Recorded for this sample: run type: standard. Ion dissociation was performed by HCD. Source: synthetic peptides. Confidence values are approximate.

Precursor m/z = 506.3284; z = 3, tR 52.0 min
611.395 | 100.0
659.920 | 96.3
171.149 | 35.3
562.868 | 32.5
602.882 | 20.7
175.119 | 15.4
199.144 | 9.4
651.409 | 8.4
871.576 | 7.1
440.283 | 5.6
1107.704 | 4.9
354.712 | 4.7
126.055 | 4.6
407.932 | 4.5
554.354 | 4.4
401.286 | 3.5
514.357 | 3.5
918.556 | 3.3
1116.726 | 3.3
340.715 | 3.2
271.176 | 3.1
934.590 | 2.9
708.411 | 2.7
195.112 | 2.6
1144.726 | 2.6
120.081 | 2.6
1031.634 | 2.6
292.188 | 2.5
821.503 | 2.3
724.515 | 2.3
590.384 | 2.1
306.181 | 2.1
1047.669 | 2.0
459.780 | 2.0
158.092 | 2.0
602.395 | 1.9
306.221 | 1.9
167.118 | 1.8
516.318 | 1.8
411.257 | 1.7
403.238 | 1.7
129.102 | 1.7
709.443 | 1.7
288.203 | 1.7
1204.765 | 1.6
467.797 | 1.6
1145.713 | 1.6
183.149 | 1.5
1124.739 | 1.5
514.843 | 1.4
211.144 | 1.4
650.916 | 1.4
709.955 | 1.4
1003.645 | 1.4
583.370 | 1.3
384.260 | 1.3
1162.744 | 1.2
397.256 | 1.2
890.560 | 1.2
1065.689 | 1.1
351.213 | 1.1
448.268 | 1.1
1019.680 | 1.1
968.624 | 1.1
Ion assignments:
ion	m/z
y1 +R	175.12
y2 +L	288.20
y3 +L	401.29
y7	871.58
y9 +PR	1124.74
y9^2	562.87
y10^2 +P	611.40
y10^3	407.93
y11^2 +P	659.92
y11^3	440.28
b2 +VV	199.14
y1-NH3	158.09
y2-NH3	271.18
y3-NH3	384.26
y9-NH3	1107.70
y9-NH3^2	554.35
y10-NH3	1204.77
y10-NH3^2	602.88
y11-NH3^2	651.41
a2	171.15
int(PP-CO)	167.12
int(LP-CO)	183.15
int(PP)	195.11
int(LP)	211.14
int(PPR)	351.21
int(PPPR)	448.27
imm(F)	120.08
Candidates:
1) VVPPPRFLPLLLR - 0.99
Formula: C75H125N19O14
Calculated mass: 1515.9653 Da
Precursor error: -1.3 ppm
Matched intensity: 83%
Backbone bonds with an ion: 7 of 12
Observed mass: 1515.963 Da
Residues whose order the peaks leave open: P5-R6, F7-L10